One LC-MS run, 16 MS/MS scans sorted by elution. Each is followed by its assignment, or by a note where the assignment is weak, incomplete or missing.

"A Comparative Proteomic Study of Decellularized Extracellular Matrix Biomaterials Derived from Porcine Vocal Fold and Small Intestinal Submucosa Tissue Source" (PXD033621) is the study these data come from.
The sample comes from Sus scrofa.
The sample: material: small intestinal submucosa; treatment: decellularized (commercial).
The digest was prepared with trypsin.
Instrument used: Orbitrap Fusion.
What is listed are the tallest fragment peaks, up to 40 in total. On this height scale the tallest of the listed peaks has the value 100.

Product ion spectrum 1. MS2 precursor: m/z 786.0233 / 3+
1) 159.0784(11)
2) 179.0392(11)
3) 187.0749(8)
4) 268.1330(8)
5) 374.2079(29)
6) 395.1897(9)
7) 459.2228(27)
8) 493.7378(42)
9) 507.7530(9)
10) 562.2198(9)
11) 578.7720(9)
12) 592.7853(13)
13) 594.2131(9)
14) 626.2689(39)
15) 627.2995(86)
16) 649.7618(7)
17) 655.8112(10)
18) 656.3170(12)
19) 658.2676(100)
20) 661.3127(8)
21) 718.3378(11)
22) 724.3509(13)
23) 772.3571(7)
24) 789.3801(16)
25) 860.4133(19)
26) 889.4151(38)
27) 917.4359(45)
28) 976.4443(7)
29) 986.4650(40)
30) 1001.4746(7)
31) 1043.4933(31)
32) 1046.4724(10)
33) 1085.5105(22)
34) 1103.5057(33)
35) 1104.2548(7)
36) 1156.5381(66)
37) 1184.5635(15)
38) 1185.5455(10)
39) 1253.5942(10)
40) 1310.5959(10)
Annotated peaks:
ion	m/z
a2	159.0784
b2	187.0749
internal P[+15.9949]GP	268.1330
y4	374.2079
y11^2	493.7378
y13^2	578.7720
y14^2	627.2995
y15^2	655.8112
y15^2 isotope	656.3170
y17-NH3^2	718.3378
y10	889.4151
y11	986.4650
y12	1043.4933
b12	1046.4724
y25^2	1085.5105
b13	1103.5057
y13	1156.5381
y14	1253.5942
First choice: GEP[+15.9949]GPQGHAGAAGPP[+15.9949]GPP[+15.9949]GSNGSP[+15.9949]GGK (0.35)

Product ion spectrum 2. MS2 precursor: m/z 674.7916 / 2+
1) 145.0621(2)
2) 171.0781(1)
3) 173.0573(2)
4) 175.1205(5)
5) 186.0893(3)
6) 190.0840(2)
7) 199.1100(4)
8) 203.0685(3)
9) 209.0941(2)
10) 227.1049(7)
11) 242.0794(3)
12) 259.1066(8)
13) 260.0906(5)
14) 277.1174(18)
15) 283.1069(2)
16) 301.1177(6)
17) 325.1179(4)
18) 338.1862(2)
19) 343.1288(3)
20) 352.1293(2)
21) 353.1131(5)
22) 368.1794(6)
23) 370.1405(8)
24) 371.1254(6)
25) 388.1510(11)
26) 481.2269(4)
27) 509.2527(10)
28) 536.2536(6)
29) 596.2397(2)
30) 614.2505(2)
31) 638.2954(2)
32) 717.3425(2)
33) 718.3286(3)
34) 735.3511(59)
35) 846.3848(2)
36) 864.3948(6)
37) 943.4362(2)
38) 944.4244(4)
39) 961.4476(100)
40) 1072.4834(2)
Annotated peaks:
ion	m/z
internal N[+0.9840]G-CO	145.0621
internal N[+0.9840]G	173.0573
y1	175.1205
internal GQ	186.0893
internal PE-CO	199.1100
b2	203.0685
internal PE-H2O	209.0941
internal PE	227.1049
b3-H2O	242.0794
b3	260.0906
internal N[+0.9840]GQ	301.1177
y2	338.1862
y6^2	368.1794
b4-H2O	370.1405
b4-NH3	371.1254
b4	388.1510
y8^2	481.2269
y4	509.2527
y9-H2O^2	536.2536
b6-H2O	596.2397
b6	614.2505
y5	638.2954
y6-H2O	717.3425
y6-NH3	718.3286
y6	735.3511
y7-H2O	846.3848
y7	864.3948
y8-H2O	943.4362
y8-NH3	944.4244
y8	961.4476
y9-NH3	1072.4834
First choice: SN[+0.9840]GQPEPEGNYR (0.99)
Cleavages seen: 9 of 11

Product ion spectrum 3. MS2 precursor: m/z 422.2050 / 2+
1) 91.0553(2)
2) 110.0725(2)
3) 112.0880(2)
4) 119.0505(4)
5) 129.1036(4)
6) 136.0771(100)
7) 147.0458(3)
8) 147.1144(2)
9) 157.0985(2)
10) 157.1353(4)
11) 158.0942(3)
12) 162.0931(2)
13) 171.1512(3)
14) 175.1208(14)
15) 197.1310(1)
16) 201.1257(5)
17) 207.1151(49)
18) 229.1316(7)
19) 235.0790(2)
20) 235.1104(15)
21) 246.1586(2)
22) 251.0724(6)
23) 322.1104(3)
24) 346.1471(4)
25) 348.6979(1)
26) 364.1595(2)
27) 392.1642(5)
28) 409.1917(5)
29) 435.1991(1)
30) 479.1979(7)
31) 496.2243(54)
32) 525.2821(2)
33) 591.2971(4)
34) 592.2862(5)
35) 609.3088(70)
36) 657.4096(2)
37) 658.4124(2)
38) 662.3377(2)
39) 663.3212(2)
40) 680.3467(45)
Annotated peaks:
ion	m/z
immonium R-NH3	112.0880
immonium Y	136.0771
y1-NH3	158.0942
y1	175.1208
internal IS	201.1257
a2	207.1151
y2-NH3	229.1316
internal M[+31.9898]A	235.0790
b2	235.1104
y2	246.1586
internal SM[+31.9898]	251.0724
internal SM[+31.9898]A	322.1104
internal ISM[+31.9898]-H2O	346.1471
internal ISM[+31.9898]	364.1595
y3-NH3	392.1642
y3	409.1917
y4-NH3	479.1979
y4	496.2243
y5-H2O	591.2971
y5-NH3	592.2862
y5	609.3088
y6-H2O	662.3377
y6-NH3	663.3212
y6	680.3467
First choice: YAISM[+31.9898]AR (0.90)
Cleavages seen: 6 of 6

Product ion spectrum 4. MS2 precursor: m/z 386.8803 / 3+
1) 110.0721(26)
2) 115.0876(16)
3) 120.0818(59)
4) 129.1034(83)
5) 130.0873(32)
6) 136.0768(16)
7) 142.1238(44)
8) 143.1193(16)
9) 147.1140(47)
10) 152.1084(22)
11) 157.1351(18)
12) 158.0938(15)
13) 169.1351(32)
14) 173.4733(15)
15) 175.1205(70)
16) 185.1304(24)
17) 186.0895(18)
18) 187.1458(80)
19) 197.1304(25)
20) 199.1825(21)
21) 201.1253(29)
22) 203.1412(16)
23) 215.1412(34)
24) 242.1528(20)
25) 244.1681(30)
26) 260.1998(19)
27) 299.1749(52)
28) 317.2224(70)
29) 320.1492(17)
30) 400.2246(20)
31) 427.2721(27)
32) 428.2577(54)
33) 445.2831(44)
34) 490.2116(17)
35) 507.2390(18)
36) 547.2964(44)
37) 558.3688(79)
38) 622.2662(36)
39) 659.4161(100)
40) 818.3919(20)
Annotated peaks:
ion	m/z
y1-NH3	158.0938
y1	175.1205
y3-NH3	490.2116
y3	507.2390
y4	622.2662
y6	818.3919
First choice: IKVPVDW[+31.9898]NR (0.40)

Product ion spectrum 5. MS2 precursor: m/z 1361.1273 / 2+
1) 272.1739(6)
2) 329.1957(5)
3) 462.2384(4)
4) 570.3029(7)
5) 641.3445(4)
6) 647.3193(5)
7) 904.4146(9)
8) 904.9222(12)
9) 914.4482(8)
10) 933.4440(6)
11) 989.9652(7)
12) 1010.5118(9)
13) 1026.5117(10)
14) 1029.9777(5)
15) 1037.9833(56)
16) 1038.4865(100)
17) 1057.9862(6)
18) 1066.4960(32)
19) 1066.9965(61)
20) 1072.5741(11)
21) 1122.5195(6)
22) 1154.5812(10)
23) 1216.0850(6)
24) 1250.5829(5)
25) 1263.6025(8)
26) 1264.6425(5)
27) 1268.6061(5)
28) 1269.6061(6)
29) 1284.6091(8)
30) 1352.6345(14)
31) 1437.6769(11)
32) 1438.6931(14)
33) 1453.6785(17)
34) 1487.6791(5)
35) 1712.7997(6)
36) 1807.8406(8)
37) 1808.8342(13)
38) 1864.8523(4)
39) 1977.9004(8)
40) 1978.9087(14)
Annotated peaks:
ion	m/z
y2	272.1739
y3	329.1957
b5	462.2384
y6	570.3029
b7	647.3193
y20^2	904.4146
y20^2 isotope	904.9222
b10	914.4482
y12	1026.5117
y23^2	1037.9833
y23^2 isotope	1038.4865
y24-NH3^2	1057.9862
y24^2	1066.4960
y24^2 isotope	1066.9965
b14-H2O	1250.5829
b14	1268.6061
b14 isotope	1269.6061
prec-NH3^2	1352.6345
y16	1453.6785
y20	1807.8406
y20 isotope	1808.8342
y21	1864.8523
y22	1977.9004
y22 isotope	1978.9087
First choice: GFSGLQGPP[+15.9949]GPP[+15.9949]GSP[+15.9949]GEQGPSGASGP[+15.9949]AGPR (0.25) or GFSGLQGPP[+15.9949]GPP[+15.9949]GSP[+15.9949]GEQGP[+15.9949]SGASGPAGPR (0.15)
Positional isomers that this scan does not fully resolve.

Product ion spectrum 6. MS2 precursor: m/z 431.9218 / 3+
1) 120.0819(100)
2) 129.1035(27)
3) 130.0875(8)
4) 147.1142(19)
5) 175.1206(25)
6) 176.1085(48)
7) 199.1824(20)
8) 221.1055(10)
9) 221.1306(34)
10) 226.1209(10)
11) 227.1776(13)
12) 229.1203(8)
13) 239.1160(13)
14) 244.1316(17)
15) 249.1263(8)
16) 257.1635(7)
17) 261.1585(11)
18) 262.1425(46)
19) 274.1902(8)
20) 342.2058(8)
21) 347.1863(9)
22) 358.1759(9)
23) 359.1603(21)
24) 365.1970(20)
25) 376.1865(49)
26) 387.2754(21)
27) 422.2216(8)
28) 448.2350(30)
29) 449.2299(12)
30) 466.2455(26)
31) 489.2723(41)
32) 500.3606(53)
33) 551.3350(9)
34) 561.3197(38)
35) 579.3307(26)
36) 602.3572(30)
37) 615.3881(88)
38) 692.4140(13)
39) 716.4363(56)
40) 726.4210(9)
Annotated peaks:
ion	m/z
y1-H2O	129.1035
y1-NH3	130.0875
y1	147.1142
y2-H2O	244.1316
y2	262.1425
b3-H2O	347.1863
y3-H2O	358.1759
y3-NH3	359.1603
b3	365.1970
y3	376.1865
b4-H2O	448.2350
b4	466.2455
y4	489.2723
a5	551.3350
b5-H2O	561.3197
b5	579.3307
y5	602.3572
b6	692.4140
First choice: NLHTLILINN[+0.9840]K (0.55) or NLHTLILIN[+0.9840]NK (0.45)
Positional isomers that this scan does not fully resolve.

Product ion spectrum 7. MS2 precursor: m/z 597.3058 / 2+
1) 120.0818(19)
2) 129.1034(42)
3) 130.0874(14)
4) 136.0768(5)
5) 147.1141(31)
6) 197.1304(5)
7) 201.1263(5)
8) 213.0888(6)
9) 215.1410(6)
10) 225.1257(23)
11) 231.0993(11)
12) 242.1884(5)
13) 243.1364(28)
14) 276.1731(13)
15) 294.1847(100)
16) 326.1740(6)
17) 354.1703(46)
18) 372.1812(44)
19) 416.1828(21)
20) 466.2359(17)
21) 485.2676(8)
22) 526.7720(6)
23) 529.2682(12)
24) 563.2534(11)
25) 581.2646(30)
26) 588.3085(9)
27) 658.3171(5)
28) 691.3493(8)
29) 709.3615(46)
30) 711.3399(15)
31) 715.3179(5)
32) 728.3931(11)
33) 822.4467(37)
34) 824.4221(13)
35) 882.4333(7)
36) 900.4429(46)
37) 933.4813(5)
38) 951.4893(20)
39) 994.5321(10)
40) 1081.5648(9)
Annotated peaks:
ion	m/z
immonium F	120.0818
y1-H2O	129.1034
y1-NH3	130.0874
y1	147.1141
internal TE-H2O	213.0888
a2	215.1410
b2-H2O	225.1257
internal TE	231.0993
internal IK	242.1884
b2	243.1364
y2-H2O	276.1731
y2	294.1847
b3-H2O	354.1703
b3	372.1812
internal KDGD	416.1828
y4	466.2359
b4	485.2676
y9^2	526.7720
y5-H2O	563.2534
y5	581.2646
prec-H2O^2	588.3085
y6-H2O	691.3493
y6	709.3615
b6	728.3931
y7	822.4467
b8-H2O	882.4333
b8	900.4429
y8-H2O	933.4813
y8	951.4893
First choice: [+27.9949]-ITEIKDGDFK (0.90)
Cleavages seen: 8 of 9

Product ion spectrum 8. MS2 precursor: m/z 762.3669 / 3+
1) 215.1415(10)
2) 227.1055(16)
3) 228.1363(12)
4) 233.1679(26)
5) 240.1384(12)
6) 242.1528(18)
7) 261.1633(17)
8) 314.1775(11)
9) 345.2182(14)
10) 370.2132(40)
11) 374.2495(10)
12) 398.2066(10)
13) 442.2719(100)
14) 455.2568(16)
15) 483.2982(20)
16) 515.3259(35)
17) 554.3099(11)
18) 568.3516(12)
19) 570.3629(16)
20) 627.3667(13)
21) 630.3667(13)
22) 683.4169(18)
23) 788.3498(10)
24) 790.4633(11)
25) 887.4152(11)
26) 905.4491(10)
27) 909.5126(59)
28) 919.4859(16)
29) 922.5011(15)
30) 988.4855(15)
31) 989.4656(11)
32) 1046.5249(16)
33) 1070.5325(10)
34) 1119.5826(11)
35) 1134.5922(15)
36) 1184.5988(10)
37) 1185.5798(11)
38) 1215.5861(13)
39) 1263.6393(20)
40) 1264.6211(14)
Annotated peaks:
ion	m/z
y3	345.2182
y4	442.2719
y8^2	455.2568
y6	683.4169
b6	788.3498
b7	887.4152
y8	909.5126
y9	1070.5325
b10	1215.5861
First choice: KFTTM[+31.9898]M[+15.9949]VTLNC[+58.0055]PELQPPTK (0.35)

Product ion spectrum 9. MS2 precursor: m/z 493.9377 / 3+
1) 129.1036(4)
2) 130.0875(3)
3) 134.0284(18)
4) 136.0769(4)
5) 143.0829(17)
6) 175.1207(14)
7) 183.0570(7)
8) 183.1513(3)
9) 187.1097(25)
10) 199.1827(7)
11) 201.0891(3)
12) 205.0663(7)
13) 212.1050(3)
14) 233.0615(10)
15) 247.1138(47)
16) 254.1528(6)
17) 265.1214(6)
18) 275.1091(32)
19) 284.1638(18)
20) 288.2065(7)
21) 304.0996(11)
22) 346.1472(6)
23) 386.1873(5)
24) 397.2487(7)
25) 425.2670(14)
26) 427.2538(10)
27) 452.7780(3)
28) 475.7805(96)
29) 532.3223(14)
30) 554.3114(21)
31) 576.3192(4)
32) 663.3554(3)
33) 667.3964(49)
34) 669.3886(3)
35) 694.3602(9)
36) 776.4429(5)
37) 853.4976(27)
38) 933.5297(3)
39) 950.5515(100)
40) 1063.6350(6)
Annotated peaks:
ion	m/z
b2	143.0829
y1	175.1207
internal AC[+58.0055]-CO	205.0663
internal AC[+58.0055]	233.0615
internal C[+58.0055]L-CO	247.1138
internal C[+58.0055]L	275.1091
internal PK[+58.0055]	284.1638
y2	288.2065
b3	304.0996
internal AC[+58.0055]L	346.1472
internal LPK[+58.0055]	397.2487
y3	425.2670
y6^2	427.2538
y7^2	475.7805
y8^2	532.3223
y4	554.3114
internal PK[+58.0055]IEH	663.3554
y5	667.3964
internal PK[+58.0055]IEHL	776.4429
y6	853.4976
y7-NH3	933.5297
y7	950.5515
y8	1063.6350
First choice: AAC[+58.0055]LLPK[+58.0055]IEHLR (0.75)

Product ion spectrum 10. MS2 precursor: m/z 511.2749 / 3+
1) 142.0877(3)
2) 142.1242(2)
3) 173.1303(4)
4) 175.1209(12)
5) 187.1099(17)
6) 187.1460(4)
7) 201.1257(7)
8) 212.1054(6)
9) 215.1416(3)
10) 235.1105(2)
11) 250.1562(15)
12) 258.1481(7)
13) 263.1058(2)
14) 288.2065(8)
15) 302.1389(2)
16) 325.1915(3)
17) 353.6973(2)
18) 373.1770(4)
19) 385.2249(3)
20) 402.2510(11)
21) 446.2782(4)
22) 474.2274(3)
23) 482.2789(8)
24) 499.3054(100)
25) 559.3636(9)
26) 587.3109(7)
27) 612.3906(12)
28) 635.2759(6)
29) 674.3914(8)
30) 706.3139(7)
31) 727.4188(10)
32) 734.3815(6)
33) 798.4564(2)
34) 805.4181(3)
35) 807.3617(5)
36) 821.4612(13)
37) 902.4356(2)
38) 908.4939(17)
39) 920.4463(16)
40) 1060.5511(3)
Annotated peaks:
ion	m/z
y1	175.1209
a2	187.1460
internal PN	212.1054
b2	215.1416
internal DF-CO	235.1105
y4^2	250.1562
internal AK[+58.0055]	258.1481
internal DF	263.1058
y2	288.2065
internal K[+58.0055]D	302.1389
internal IPN	325.1915
internal AK[+58.0055]D	373.1770
y3-NH3	385.2249
y3	402.2510
internal TAK[+58.0055]D	474.2274
y4-NH3	482.2789
y4	499.3054
b5	587.3109
y5	612.3906
y6	727.4188
b6	734.3815
y7	798.4564
b7	805.4181
b8-H2O	902.4356
b8	920.4463
y9	1060.5511
First choice: LTAK[+58.0055]DFADIPNLR (0.75)

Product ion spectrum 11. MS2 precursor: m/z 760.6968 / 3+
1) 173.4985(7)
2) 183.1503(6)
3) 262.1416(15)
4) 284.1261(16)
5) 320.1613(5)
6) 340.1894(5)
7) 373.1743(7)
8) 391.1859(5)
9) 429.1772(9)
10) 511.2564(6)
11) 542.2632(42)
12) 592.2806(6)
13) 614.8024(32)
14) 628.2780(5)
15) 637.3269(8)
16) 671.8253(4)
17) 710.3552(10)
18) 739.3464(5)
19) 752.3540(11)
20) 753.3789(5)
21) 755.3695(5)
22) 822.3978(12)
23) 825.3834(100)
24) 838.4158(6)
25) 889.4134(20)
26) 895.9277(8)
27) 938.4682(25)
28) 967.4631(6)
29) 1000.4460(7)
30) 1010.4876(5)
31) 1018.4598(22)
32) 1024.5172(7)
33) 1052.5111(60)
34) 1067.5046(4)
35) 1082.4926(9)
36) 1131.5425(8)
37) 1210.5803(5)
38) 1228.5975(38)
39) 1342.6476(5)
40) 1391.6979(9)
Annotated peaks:
ion	m/z
y2	262.1416
internal PAD	284.1261
b5^2	320.1613
internal ELP	340.1894
y3-H2O	373.1743
y3	391.1859
b3	429.1772
internal PADLN	511.2564
b4	542.2632
internal PLEHD	592.2806
y10^2	614.8024
y5	637.3269
y11^2	671.8253
b6	710.3552
internal PLEHDF	739.3464
y6	752.3540
b14^2	822.3978
b7	825.3834
y7	889.4134
b15^2	895.9277
b8	938.4682
y8-H2O	1000.4460
y8	1018.4598
a9	1024.5172
b9	1052.5111
b18^2	1067.5046
y9	1131.5425
y10-H2O	1210.5803
y10	1228.5975
y11	1342.6476
b12	1391.6979
First choice: [+27.9949]-RDELPADLNPLEHDFVEDK (0.80)

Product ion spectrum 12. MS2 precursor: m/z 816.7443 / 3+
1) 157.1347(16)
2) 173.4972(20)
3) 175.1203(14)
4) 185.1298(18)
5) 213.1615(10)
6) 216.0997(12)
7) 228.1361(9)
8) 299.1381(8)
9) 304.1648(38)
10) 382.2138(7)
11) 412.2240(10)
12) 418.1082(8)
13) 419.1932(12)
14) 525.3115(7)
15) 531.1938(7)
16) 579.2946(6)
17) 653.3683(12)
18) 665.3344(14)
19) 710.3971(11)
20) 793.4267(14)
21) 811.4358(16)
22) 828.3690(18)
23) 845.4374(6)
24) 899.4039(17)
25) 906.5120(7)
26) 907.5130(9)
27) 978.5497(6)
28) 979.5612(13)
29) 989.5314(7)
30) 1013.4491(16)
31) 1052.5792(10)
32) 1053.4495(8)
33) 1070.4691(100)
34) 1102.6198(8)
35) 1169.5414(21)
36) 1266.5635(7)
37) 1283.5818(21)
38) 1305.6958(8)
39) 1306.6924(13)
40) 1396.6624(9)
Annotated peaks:
ion	m/z
a2	157.1347
y1	175.1203
b2	185.1298
internal SQ	216.0997
internal NL	228.1361
internal PSN	299.1381
y2	304.1648
b4-H2O	382.2138
internal PSNL	412.2240
y3	419.1932
internal PSNLL	525.3115
internal PSNLLQ	653.3683
y5	665.3344
b8-H2O	793.4267
b8	811.4358
y6	828.3690
y7	899.4039
b9-H2O	906.5120
b9-NH3	907.5130
y8	1013.4491
b10	1052.5792
y9-NH3	1053.4495
y9	1070.4691
y10	1169.5414
y11-NH3	1266.5635
y11	1283.5818
y12	1396.6624
First choice: ALSQPSNLLQLNVGNAM[+31.9898]FVDER (0.90)
Cleavages seen: 13 of 21

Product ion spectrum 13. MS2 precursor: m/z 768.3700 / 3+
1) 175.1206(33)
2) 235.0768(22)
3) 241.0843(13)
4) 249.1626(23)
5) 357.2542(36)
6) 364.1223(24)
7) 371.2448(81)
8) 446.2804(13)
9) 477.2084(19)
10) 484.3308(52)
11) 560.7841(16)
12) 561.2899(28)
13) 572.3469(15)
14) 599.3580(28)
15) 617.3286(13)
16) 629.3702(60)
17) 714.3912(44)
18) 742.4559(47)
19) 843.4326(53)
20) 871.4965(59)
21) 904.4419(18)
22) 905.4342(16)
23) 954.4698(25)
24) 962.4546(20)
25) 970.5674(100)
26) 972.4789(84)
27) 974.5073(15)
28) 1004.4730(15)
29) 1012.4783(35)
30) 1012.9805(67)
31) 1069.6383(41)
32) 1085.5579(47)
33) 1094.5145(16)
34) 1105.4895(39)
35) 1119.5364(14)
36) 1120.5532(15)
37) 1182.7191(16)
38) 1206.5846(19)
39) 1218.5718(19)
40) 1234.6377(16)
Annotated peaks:
ion	m/z
y1	175.1206
b2	235.0768
b3	364.1223
y3	371.2448
b4	477.2084
y4	484.3308
y5	599.3580
y6	714.3912
y7	843.4326
y8-H2O	954.4698
y8	972.4789
y9	1085.5579
b9	1105.4895
b10	1218.5718
First choice: AM[+31.9898]ELLQEEELIEEDDIPVR (0.90)
Cleavages seen: 12 of 18

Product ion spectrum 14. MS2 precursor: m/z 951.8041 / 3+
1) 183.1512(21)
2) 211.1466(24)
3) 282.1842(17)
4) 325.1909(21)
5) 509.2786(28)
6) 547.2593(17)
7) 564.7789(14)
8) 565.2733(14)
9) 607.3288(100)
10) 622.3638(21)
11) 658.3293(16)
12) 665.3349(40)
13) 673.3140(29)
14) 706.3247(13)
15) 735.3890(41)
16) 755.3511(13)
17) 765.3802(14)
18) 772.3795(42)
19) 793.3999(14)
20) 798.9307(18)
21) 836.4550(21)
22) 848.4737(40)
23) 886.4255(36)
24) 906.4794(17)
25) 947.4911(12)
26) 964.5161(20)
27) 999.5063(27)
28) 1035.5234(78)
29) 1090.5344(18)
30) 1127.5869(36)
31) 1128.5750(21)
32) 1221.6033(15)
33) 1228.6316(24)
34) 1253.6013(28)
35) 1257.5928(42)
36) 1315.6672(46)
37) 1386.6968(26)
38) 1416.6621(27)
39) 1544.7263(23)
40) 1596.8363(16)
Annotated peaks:
ion	m/z
internal PL-CO	183.1512
internal PL	211.1466
internal PLA	282.1842
y4	509.2786
y5	622.3638
y11^2	658.3293
b6	673.3140
b7-NH3	755.3511
b7	772.3795
y14^2	798.9307
y7	836.4550
b8	886.4255
y8-NH3	947.4911
y8	964.5161
b9	999.5063
y9	1127.5869
y10	1228.6316
b11	1257.5928
y11	1315.6672
y12	1386.6968
y14	1596.8363
First choice: NPNAM[+31.9898]LVNLEEPLASTYQDVLYQAK (0.85)
Cleavages seen: 13 of 24

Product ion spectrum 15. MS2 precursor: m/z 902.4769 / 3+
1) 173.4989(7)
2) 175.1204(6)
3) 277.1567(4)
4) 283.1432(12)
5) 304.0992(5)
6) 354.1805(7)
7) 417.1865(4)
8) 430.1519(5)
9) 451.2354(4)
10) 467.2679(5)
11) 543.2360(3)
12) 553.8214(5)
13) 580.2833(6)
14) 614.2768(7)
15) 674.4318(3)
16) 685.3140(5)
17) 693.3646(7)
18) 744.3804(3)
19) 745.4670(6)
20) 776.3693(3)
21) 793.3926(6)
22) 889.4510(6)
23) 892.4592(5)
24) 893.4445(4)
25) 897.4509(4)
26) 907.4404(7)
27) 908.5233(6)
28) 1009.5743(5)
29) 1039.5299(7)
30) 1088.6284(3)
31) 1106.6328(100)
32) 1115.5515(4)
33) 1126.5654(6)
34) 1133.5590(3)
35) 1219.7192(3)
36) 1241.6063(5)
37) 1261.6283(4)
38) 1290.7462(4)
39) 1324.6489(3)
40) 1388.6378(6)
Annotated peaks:
ion	m/z
y1	175.1204
b2	277.1567
internal PGQ	283.1432
internal PGQA	354.1805
internal PGQAI	467.2679
y10^2	553.8214
y6	674.4318
y7	745.4670
b6-H2O	776.3693
b7-H2O	889.4510
b7	907.4404
y8	908.5233
y9	1009.5743
y10-H2O	1088.6284
y10	1106.6328
b9-H2O	1115.5515
b9	1133.5590
y11	1219.7192
y12	1290.7462
First choice: YLVW[+15.9949]ESLPEPGQAIPTYAVTSVLR (0.35)

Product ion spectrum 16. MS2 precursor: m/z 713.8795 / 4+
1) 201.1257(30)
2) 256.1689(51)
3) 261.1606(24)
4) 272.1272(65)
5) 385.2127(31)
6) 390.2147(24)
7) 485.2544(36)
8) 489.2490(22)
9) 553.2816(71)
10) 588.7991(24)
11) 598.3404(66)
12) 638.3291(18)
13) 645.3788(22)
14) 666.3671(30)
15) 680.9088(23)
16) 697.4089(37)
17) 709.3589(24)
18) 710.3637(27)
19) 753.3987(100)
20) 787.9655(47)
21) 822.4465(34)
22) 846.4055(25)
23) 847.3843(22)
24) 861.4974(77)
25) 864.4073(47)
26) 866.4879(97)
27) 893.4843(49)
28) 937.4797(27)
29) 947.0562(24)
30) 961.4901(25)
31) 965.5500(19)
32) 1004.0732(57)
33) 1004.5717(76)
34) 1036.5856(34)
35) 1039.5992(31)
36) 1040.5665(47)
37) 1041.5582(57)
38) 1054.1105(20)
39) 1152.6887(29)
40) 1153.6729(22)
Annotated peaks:
ion	m/z
y2	261.1606
internal VN[+0.9840]G	272.1272
internal VN[+0.9840]GL	385.2127
y4	485.2544
y5	598.3404
y11^2	645.3788
y6	697.4089
y14^2	787.9655
b8	846.4055
y15^2	861.4974
y18^2	1004.0732
y18^2 isotope	1004.5717
y9	1039.5992
y10	1152.6887
First choice: GISNM[+15.9949]LDVN[+0.9840]GLFTLAHITQLVLSHNK (0.90)
Cleavages seen: 10 of 25